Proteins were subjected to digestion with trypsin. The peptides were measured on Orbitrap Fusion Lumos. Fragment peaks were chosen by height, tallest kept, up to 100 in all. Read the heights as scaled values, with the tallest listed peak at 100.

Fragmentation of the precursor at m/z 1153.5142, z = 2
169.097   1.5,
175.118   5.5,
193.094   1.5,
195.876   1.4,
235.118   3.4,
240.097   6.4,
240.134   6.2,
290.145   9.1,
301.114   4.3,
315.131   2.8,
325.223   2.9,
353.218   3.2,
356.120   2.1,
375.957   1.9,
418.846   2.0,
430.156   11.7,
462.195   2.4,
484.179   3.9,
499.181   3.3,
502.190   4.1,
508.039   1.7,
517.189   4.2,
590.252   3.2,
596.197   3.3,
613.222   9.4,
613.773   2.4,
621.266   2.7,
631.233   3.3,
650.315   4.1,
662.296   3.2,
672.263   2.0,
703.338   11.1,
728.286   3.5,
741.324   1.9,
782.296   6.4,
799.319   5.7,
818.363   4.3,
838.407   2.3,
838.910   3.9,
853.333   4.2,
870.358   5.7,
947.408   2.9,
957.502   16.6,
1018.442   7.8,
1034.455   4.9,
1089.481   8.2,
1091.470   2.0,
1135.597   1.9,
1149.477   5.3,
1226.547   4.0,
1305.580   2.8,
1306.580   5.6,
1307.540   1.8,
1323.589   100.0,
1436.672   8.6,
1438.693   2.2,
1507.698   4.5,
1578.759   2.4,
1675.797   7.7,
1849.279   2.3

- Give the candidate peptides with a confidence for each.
  [Acetyl]-SQGDSNPAAIPHAAEDIQGDDR
Confidence: 0.99

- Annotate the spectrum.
  169.10 is internal PA | 175.12 is y1 | 235.12 is internal PH | 240.10 is b2-H2O | 240.13 is internal PAA | 290.15 is y2 | 301.11 is internal QGD | 315.13 is b3 | 353.22 is internal PAAI | 430.16 is b4 | 462.20 is y4 | 499.18 is b5-H2O | 517.19 is b5 | 590.25 is y5 | 613.22 is b6-H2O | 613.77 is y11^2 | 621.27 is internal PHAAED | 631.23 is b6 | 662.30 is y12^2 | 703.34 is y6 | 728.29 is b7 | 782.30 is b8-NH3 | 799.32 is b8 | 818.36 is y7 | 838.41 is y16^2 | 838.91 is y16^2 iso1 | 853.33 is b9-NH3 | 870.36 is b9 | 947.41 is y8 | 1018.44 is y9 | 1089.48 is y10 | 1226.55 is y11 | 1305.58 is y12-H2O | 1306.58 is y12-NH3 | 1323.59 is y12 | 1436.67 is y13 | 1507.70 is y14 | 1578.76 is y15 | 1675.80 is y16

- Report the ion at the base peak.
  m/z 1323.589 is assigned as y12, that is, the last 12 residues (PHAAEDIQGDDR), charge 1+.

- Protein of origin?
  Platelet-activating factor acetylhydrolase IB subunit alpha2 (PAFAH1B2, P68402), residues 2 to 23.